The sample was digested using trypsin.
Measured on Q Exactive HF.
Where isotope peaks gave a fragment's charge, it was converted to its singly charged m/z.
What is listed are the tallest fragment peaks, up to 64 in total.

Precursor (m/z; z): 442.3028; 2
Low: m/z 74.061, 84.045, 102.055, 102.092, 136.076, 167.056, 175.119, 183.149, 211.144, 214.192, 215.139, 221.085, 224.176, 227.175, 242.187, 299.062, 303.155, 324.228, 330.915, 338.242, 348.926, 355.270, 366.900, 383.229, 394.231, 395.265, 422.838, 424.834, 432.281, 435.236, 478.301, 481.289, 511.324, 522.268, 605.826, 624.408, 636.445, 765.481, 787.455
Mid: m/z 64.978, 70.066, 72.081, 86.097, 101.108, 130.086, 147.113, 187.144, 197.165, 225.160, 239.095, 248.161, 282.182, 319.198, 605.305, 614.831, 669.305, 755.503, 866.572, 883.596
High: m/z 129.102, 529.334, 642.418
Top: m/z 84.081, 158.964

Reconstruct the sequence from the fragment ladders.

The precursor appears at m/z 442.3028 with charge 2+; its neutral mass is 882.591 Da.

y series, reading in from the C-terminus, initial value water plus a proton (19.018):
y1 147.113: +128.095 = K
y2 248.161: +101.048 = T
y3 319.198: +71.037 = A
y4 432.281: +113.083 = L/I
y5 529.334: +97.053 = P
y6 642.418: +113.084 = L/I
y7 755.503: +113.085 = L/I
MH+ - last y ion: 128.10 = K

b series (read from the N-terminus; start 1.007, a proton):
b2 242.187: +241.180 = possibly K + L/I (order not shown)
b3 355.270: +113.083 = L/I
b 636.445: +281.175 = residues not identified by this step
Delta (MH+ - H2O - last b): 229.14 = possibly K + T (order not shown)

For the matched peptide, KILPLATK, the calculated mass is 882.590 Da. Note that the steps do not separate L from I.

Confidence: very high
Identified fragments:
m/z 84.081: imm. K-NH3
m/z 129.102: y1-H2O
m/z 642.418: y6
m/z 529.334: y5
m/z 883.596: precursor
m/z 86.097: imm. L/I
m/z 755.503: y7
m/z 70.066: imm. P
m/z 147.113: y1
m/z 248.161: y2
m/z 282.182: internal PLA
m/z 101.108: a1
m/z 319.198: y3
m/z 225.160: b2-NH3
m/z 130.086: y1-NH3
m/z 74.061: imm. T
m/z 383.229: internal PLAT
m/z 355.270: b3
m/z 224.176: b2-H2O
m/z 624.408: y6-H2O
m/z 324.228: internal ILP
m/z 242.187: b2
m/z 395.265: internal LPLA
m/z 636.445: b6
m/z 338.242: b3-NH3
m/z 511.324: y5-H2O
m/z 432.281: y4
m/z 214.192: a2